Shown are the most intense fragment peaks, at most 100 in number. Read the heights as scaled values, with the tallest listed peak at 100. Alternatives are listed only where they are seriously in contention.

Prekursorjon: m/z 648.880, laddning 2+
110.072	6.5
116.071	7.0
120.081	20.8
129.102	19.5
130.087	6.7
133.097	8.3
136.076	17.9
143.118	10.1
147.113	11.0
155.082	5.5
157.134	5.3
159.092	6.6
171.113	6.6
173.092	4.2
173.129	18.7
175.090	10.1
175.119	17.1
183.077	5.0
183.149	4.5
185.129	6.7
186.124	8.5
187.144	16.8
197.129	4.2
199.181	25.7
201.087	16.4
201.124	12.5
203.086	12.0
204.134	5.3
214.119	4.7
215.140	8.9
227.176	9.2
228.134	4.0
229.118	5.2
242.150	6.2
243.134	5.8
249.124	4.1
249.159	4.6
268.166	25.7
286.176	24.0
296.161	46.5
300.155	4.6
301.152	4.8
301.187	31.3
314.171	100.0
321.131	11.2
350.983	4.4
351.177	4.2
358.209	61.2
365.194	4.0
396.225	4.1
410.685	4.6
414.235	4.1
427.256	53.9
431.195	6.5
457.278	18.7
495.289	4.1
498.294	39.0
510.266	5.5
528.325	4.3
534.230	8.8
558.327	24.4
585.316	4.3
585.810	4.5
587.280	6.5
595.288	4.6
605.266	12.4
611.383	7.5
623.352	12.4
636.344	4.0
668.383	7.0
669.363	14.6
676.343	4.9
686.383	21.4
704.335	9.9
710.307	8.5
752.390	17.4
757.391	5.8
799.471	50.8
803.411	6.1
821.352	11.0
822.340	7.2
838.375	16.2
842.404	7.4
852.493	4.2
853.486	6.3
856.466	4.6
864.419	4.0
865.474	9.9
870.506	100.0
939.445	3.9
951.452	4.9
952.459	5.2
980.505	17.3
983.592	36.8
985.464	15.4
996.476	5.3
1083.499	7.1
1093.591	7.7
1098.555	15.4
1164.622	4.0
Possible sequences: {"[+42.0106]-GTLIAIQTVGPGK": "99%"}
Mods: acetylation on the N-terminus
Elemental formula: C58H101N15O18
Theoretical neutral mass: 1295.7449 Da
Matched intensity: 62%
Precursor neutral mass: 1295.745 Da
Identified fragments: 147.113 (y1) | 204.134 (y2) | 301.187 (y3) | 358.209 (y4) | 457.278 (y5) | 558.327 (y6) | 686.383 (y7) | 799.471 (y8) | 870.506 (y9) | 983.592 (y10) | 201.087 (b2) | 314.171 (b3) | 427.256 (b4) | 498.294 (b5) | 611.383 (b6) | 129.102 (y1-H2O) | 130.087 (y1-NH3) | 186.124 (y2-H2O) | 669.363 (y7-NH3) | 852.493 (y9-H2O) | 853.486 (y9-NH3) | 183.077 (b2-H2O) | 296.161 (b3-H2O) | 173.092 (a2) | 286.176 (a3) | 155.082 (int GP) | 157.134 (int IA-CO) | 173.129 (int TV-CO) | 185.129 (int IA) | 187.144 (int TL-CO) | 197.129 (int TL-H2O) | 199.181 (int LI-CO) | 201.124 (int TV) | 215.140 (int TL) | 227.176 (int LI) | 242.150 (int IQ) | 414.235 (int AIQT)

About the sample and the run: The sample comes from Homo sapiens. The protease here was trypsin. The data were collected using HCD fragmentation.